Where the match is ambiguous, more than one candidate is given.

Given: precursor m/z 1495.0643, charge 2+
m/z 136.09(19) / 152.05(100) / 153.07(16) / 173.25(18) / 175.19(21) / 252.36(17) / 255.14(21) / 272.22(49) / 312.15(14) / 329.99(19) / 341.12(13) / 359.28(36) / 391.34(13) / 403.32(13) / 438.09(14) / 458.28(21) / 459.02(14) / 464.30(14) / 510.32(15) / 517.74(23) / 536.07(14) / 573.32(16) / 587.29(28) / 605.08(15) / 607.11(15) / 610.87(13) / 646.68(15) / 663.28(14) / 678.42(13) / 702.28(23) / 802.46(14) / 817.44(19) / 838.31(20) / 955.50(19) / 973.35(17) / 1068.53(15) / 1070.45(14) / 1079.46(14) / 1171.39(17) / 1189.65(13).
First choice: none found
Precursor neutral mass: 2988.114 Da

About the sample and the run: The sample was obtained from Mus musculus. The measurements were made on Orbitrap Fusion Lumos. MS2 resolution: low (0.5 m/z tolerance).